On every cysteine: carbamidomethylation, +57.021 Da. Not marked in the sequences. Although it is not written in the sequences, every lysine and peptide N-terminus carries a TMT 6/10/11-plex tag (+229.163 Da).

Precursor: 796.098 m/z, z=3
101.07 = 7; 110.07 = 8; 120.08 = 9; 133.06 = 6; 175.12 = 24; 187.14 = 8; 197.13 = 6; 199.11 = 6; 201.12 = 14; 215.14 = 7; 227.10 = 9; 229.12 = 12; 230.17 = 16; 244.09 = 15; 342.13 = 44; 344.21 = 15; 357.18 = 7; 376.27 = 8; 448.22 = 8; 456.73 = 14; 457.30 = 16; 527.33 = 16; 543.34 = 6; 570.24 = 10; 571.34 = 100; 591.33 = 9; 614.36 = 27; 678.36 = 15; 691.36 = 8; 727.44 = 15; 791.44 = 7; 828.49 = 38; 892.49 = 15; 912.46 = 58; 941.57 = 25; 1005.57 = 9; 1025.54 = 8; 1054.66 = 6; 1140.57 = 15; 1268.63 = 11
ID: NLNPEDIDQLITISGM(ox)VIR
Match probability: 99%
Chemical formula: C100[13C]4H177N26[15N]O34S | Theoretical neutral mass: 2385.2777 Da | Explained intensity: 91% | Cleavages seen: 13 of 18 | Source protein: DNA replication licensing factor MCM4 (Mcm4, P49717) | Residues: 272-290 | Protein's organism: Mus musculus
Peaks accounted for: 175.12 y1 | 591.33 y5 | 678.36 y6 | 791.44 y7 | 892.49 y8 | 1005.57 y9 | 344.21 b1 | 457.30 b2 | 571.34 b3 | 912.46 b6 | 1025.54 b7 | 1140.57 b8 | 1268.63 b9 | 527.33 y5-CH4SO | 614.36 y6-CH4SO | 727.44 y7-CH4SO | 828.49 y8-CH4SO | 941.57 y9-CH4SO | 1054.66 y10-CH4SO | 543.34 a3 | 187.14 internal IT-CO | 197.13 internal IT-H2O | 199.11 internal PE-CO | 201.12 internal IS | 215.14 internal IT | 227.10 internal PE | 229.12 internal DI | 244.09 internal DQ | 342.13 internal PED | 357.18 internal IDQ | 570.24 internal PEDID | 101.07 immonium Q | 230.17 intact tag

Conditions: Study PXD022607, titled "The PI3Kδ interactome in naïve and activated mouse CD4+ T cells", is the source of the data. The specimen is from Mus musculus. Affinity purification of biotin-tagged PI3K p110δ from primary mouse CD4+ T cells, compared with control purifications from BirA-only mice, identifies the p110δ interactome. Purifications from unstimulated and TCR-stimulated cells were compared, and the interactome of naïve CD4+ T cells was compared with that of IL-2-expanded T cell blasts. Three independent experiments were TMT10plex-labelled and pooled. Sample conditions: material: CD4+ T cell blasts; extract: streptavidin affinity purification; mixed: p110δ-AviTag vs control pull-down, unstimulated vs TCR-stimulated. Protease for the digest: trypsin. The mass spectrometer used was Q Exactive Plus, with HCD as the fragmentation method.